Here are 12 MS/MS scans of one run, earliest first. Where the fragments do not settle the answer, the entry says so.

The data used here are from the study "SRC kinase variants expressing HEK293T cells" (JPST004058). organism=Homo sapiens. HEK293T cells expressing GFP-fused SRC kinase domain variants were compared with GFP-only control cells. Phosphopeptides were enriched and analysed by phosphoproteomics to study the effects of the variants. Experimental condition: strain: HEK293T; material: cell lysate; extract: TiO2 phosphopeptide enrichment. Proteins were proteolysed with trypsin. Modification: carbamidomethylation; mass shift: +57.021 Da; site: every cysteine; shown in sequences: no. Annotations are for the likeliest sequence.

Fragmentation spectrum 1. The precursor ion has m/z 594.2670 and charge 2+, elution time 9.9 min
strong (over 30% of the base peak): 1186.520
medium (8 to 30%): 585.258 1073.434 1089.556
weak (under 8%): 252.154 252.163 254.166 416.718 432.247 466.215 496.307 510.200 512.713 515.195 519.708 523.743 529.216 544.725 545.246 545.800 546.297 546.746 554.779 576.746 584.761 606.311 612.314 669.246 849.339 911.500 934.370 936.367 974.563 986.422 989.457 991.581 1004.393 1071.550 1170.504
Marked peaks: p+ = 1186.52, y9+ = 1073.43, p-H2O++ M+1 = 585.26, p-H2O++ = 584.76, y8+ = 936.37, y4+ = 432.25, y7+ = 849.34, y6+ = 606.31
Potential peptides: {"LHSY[Phospho]SSPSTK selected as M+1": "likely, 80%", "another sequence or form": "long shot, 20%"}

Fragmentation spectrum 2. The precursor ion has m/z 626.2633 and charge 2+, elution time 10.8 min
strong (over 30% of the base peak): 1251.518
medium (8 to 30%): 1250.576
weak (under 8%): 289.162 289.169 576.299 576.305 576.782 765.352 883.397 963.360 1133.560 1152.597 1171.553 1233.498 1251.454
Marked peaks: p+ = 1251.52, b7+ = 963.36, y6+ = 765.35, y2+ = 289.16
Potential peptides: {"Y[Phospho]SRPYTDNR": "toss-up, 45%", "YS[Phospho]RPYTDNR": "toss-up, 40%", "another sequence or form": "long shot, 15%"}

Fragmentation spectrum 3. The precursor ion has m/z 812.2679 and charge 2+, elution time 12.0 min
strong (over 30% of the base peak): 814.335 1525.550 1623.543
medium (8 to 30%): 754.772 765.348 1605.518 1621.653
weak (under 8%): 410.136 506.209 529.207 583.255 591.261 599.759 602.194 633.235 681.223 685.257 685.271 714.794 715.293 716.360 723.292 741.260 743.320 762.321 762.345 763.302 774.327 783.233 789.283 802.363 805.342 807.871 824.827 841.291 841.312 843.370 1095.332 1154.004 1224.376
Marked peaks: b6-H3PO4+ = 685.26, y10+ = 1224.38, y9+ = 1095.33, y7+ = 841.29, b4+ = 529.21, y4+ = 506.21, y7-H3PO4+ = 743.32, b6+ = 783.23, y11++ = 681.22
Potential peptides: {"FDHESS[Phospho]PGT[Phospho]DEDK": "likely, 65%", "FDHES[Phospho]SPGT[Phospho]DEDK": "long shot, 25%"}

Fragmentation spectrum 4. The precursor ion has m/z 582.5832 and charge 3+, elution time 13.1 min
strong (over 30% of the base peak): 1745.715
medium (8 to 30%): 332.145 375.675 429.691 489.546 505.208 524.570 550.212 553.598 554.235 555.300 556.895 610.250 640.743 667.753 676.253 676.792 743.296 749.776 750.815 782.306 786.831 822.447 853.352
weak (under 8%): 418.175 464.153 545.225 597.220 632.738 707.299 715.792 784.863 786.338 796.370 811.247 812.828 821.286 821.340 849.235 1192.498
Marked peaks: y12++ = 750.82, y6+ = 853.35, b12++ = 676.25, b12-NH3++ = 667.75, y14-NH3++ = 821.34, y13++ = 786.34, y6-H2O++ = 418.18
Potential peptides: {"SSAAHTHSNTY[Phospho]NFTK": "very likely, 85%", "another sequence or form": "long shot, 15%"}

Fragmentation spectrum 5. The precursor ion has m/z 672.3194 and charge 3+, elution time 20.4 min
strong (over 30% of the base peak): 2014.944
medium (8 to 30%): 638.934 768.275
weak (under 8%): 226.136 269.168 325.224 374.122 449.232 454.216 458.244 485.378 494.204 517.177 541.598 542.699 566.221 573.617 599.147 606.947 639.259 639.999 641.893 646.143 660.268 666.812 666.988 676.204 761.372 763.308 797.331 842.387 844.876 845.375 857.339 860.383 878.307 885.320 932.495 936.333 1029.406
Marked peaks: p+ = 2014.94, b8++ = 458.24, y12++ = 761.37, y13++ M+1 = 845.38, b8-H2O++ = 449.23, y13++ = 844.88, b4+ = 494.20
Potential peptides: {"KPTS[Phospho]PVKPIPQNT[Phospho]EYR": "long shot, 35%", "KPTS[Phospho]PVKPIPQNTEY[Phospho]R": "long shot, 20%", "another sequence or form": "toss-up, 45%"}

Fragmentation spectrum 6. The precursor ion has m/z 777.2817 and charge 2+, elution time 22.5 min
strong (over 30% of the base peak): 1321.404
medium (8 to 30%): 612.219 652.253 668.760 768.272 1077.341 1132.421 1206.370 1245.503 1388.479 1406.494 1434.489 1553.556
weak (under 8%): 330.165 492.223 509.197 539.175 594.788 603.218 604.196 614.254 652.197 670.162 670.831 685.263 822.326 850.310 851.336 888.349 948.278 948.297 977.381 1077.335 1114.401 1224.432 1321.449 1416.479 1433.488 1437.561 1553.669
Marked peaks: b10+ = 1321.40, b11+ = 1434.49, a11+ = 1406.49, b9+ = 1206.37, p+ = 1553.56, b5+ = 652.25, b10-H3PO4++ = 612.22, p-H2O++ = 768.27, b11-H3PO4++ = 668.76, b8+ = 1077.34, b7+ = 948.30, b11-H2O+ = 1416.48, b10-H2O++ = 652.20, b4+ = 492.22, b7-H3PO4+ = 850.31, y3-H2O+ = 330.17, b8++ = 539.18
Potential peptides: {"GRDYCS[Phospho]EEEDIT": "near certain, 99%"}

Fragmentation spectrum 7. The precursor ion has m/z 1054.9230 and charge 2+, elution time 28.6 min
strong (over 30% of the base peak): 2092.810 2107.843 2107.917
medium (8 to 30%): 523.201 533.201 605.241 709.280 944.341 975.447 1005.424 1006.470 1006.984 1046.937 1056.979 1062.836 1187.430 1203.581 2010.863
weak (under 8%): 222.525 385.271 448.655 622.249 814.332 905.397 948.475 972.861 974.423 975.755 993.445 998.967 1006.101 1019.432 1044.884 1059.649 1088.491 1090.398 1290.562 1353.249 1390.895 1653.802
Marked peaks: b5-H2O+ = 533.20, b7+ = 709.28, y15-H2O++ = 814.33, y9+ = 1019.43, b6+ = 622.25, b9-H2O+ = 905.40, b10+ = 1090.40
Potential peptides: {"DYNASASTIS[Phospho]PPSSMEEDK": "toss-up, 55%", "another sequence or form": "toss-up, 45%"}

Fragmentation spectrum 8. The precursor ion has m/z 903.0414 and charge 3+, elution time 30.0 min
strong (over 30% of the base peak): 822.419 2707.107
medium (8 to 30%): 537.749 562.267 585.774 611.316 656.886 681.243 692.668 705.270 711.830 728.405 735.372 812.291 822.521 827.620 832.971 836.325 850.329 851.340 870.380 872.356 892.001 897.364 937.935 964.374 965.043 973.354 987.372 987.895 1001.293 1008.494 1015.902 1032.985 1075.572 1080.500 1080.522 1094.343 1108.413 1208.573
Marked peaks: y8+ = 822.42, p-H3PO4+++ = 870.38, p-NH3+++ = 897.36, y7+ = 735.37, y10+ = 1008.49, b6-H2O+ = 611.32, b21++ = 1108.41, b15++ = 850.33, b7+ = 728.41, b10++ = 537.75, y12+ = 1208.57
Potential peptides: {"KQETAAVCGET[Phospho]DEEAGESGGEGIFR": "likely, 75%", "KQET[Phospho]AAVCGETDEEAGESGGEGIFR": "long shot, 15%"}

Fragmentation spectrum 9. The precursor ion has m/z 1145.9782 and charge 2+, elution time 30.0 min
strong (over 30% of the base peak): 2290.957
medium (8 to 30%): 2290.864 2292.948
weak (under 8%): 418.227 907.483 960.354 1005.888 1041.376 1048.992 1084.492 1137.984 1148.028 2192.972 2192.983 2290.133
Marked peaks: none made
Potential peptides: no reliable match

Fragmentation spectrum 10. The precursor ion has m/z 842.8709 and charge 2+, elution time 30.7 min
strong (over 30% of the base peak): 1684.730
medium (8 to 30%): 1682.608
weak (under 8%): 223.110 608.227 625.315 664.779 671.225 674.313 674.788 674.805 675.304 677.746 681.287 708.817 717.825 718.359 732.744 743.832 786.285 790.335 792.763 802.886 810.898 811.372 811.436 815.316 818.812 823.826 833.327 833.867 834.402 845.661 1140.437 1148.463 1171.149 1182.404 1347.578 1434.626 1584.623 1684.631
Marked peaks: p+ = 1684.73, y10++ = 674.31, y11+ = 1434.63, p-H2O++ = 833.87, y10+ = 1347.58, y11++ = 717.83, b9+ = 1182.40, y12-H2O++ = 790.34, y11-H2O++ = 708.82, a2+ = 223.11
Potential peptides: {"SYSPY[Phospho]DM[Oxidation]LESIRK": "very likely, 85%", "SYSPYDM[Oxidation]LES[Phospho]IRK": "long shot, 5%"}

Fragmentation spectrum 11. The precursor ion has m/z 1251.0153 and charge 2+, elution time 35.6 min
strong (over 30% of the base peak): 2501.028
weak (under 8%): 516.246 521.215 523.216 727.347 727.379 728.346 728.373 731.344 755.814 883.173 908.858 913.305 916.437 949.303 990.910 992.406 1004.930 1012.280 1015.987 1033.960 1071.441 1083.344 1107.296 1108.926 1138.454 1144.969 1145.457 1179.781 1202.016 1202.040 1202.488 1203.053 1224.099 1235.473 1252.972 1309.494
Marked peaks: p+ = 2501.03, y17++ = 990.91, b6+ = 731.34, b4+ = 521.22, y4+ = 516.25, p-H3PO4++ = 1202.04, y7+ = 727.35
Potential peptides: {"VNFCPLPSEQCY[Phospho]QAPGGPEDR": "toss-up, 40%", "VNFCPLPS[Phospho]EQCYQAPGGPEDR": "long shot, 20%", "another sequence or form": "toss-up, 40%"}

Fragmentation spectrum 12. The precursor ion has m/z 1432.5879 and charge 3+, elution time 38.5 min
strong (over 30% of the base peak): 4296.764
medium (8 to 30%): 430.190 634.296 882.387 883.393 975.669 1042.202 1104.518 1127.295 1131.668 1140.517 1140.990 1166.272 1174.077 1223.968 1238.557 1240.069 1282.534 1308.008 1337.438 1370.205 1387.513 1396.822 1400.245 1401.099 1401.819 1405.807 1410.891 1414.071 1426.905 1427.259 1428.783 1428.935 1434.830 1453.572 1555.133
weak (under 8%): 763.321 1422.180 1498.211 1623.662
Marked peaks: y22++ = 1238.56, y20++ = 1140.52, y15++ = 882.39, p-NH3+++ = 1426.91, y9+ = 1104.52, y6+ = 763.32
Potential peptides: {"LSSSEETESTQCCPGS[Phospho]PVAQTESPCDLSSIVEEENTDR": "long shot, 20%", "LSSSEETES[Phospho]TQCCPGSPVAQTESPCDLSSIVEEENTDR": "long shot, 10%", "LSSS[Phospho]EETESTQCCPGSPVAQTESPCDLSSIVEEENTDR": "long shot, 10%", "LSS[Phospho]SEETESTQCCPGSPVAQTESPCDLSSIVEEENTDR": "long shot, 5%", "another sequence or form": "toss-up, 55%"}